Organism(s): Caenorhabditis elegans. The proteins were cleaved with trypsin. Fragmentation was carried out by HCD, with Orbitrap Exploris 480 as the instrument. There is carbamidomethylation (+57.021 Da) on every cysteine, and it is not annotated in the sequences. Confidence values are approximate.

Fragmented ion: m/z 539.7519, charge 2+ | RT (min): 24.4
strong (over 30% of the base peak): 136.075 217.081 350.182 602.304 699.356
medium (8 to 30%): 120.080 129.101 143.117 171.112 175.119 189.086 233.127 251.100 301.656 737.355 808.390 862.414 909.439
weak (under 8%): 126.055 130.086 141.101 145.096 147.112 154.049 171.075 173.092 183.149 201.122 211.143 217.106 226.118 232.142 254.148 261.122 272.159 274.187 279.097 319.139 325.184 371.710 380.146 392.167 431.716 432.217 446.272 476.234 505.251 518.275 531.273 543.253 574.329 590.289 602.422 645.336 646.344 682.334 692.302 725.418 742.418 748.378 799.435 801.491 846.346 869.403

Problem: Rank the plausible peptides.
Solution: SEYPPLCGR (0.99)

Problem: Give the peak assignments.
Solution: immonium Y (136.08), y1 (175.12), internal-PL-CO (183.15), a2 (189.09), internal-PL (211.14), b2 (217.08), y2 (232.14), internal-YP-CO (233.13), internal-YP (261.12), y5++ (301.66), y6++ (350.18), b3 (380.15), y3 (392.17), y7++ (431.72), y7++ 13C (432.22), y4 (505.25), y5 (602.30), y6-NH3 (682.33), y6 (699.36), y7 (862.41)

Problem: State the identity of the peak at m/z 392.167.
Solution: m/z 392.167 is y3: the last 3 residues (CGR), charge 1+.